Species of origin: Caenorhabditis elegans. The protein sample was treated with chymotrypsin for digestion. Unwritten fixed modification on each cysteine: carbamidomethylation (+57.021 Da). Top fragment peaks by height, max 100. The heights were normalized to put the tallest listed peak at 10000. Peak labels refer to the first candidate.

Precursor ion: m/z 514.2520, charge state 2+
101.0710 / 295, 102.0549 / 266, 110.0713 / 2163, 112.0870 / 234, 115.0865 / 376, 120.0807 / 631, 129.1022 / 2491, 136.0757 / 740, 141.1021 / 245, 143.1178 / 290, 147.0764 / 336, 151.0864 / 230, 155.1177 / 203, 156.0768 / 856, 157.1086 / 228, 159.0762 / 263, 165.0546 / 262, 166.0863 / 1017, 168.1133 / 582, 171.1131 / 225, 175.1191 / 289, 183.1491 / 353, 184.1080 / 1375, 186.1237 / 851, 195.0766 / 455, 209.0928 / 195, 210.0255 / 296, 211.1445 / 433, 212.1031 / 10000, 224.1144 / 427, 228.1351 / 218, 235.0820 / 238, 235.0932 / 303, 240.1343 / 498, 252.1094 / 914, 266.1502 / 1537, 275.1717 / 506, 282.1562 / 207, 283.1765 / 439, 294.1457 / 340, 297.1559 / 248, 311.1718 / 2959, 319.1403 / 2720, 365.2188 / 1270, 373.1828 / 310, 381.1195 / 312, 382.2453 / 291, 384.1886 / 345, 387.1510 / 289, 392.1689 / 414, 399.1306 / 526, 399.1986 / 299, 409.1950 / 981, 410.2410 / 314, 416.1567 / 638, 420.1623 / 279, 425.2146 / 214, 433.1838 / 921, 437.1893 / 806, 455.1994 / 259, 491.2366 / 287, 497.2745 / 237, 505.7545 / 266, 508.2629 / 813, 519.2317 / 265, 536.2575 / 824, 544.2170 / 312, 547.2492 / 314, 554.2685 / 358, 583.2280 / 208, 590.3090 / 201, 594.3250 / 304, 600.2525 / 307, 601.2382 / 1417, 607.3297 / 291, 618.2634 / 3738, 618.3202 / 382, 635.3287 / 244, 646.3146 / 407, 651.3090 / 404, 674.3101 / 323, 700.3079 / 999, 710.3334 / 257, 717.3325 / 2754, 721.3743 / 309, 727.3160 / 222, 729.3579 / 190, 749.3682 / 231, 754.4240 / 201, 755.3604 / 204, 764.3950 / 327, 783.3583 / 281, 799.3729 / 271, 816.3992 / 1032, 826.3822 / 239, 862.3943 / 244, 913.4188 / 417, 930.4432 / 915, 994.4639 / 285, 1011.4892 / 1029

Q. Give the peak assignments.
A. 101.0710: imm. Q, 110.0713: imm. H, 136.0757: imm. Y, 184.1080: a2, 195.0766: b2-NH3, 212.1031: b2, 224.1144: NH-CO internal, 252.1094: NH internal, 283.1765: a3, 294.1457: b3-NH3, 311.1718: b3, 319.1403: y2, 382.2453: a4, 399.1986: VGQN internal, 410.2410: b4, 416.1567: y3-NH3, 433.1838: y3, 437.1893: GQNH internal, 544.2170: y4-NH3, 601.2382: y5-NH3, 618.2634: y5, 700.3079: y6-NH3, 717.3325: y6, 799.3729: y7-NH3, 816.3992: y7, 913.4188: y8-NH3, 930.4432: y8

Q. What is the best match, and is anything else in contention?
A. PNVVGQNHY
Estimated confidence: 99%
Also possible: -

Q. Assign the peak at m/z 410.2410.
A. m/z 410.2410 represents b4, namely the first 4 residues (PNVV), charge 1+.

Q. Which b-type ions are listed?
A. b2, b3 and b4.

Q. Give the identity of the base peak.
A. Assignment for m/z 212.1031: b2, i.e. the first 2 residues (PN), charge 1+.

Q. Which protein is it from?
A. ATP synthase subunit beta, mitochondrial (atp-2, P46561), residues 419 to 427.